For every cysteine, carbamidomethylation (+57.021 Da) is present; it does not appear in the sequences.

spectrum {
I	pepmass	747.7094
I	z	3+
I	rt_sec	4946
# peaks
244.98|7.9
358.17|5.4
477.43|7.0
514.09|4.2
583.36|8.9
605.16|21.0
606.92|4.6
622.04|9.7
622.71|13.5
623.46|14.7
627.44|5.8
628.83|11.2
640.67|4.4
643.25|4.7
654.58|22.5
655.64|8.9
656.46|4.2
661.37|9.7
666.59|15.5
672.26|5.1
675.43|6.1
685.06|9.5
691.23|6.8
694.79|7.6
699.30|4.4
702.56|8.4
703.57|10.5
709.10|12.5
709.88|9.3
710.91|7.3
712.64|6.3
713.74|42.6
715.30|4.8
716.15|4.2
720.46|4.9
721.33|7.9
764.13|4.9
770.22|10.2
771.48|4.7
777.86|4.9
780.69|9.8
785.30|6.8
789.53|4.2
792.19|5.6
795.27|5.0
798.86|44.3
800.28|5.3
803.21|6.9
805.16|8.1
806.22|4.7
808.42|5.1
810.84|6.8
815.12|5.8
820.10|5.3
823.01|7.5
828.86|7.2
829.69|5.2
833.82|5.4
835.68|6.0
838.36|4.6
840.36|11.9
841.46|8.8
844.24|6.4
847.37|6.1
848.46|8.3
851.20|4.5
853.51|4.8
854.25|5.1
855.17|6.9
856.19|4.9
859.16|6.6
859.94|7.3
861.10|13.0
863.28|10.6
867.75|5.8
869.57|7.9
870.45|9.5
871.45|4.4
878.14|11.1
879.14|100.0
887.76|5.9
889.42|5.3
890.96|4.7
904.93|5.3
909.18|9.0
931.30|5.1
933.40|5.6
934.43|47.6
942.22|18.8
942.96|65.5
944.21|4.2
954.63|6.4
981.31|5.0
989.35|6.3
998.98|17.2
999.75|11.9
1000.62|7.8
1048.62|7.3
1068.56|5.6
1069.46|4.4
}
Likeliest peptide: DEIQCGLGRSGDLWAHSIVK
Confidence in the match: 99%
Other possibilities: none close
Formula: C96H153N29O31S
Theoretical neutral mass: 2240.1008 Da
Intensity explained: 25%
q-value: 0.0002
Protein: Probable acetylornithine aminotransferase, mitochondrial (arg1, O74548)
Position in protein: 263-282
Species: Schizosaccharomyces pombe
Order not shown by the fragments: D1-I3, Q4-C5, R9-L13, H16-S17, I18-K20
Ions assigned: 358.17 b3+; 583.36 y5+; 654.58 y6+; 655.64 y6+ isotope; 685.06 y12++; 703.57 b6+ or y19-H2O+++; 713.74 y13++; 770.22 y14++; 798.86 y15++; 840.36 y7+; 942.22 b17++; 942.96 y17++

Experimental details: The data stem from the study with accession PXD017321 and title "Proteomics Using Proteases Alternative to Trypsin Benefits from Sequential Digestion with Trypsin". The sample derives from Schizosaccharomyces pombe OY26. Experimental condition: strain: oy26; material: whole cell lysate; extract: in-gel digest with AspN. Digestion of the proteins employed Asp-N. Acquisition details: instrument LTQ Orbitrap Elite, fragmentation CID. Fragments were measured at unit resolution, so match them within 0.5 m/z.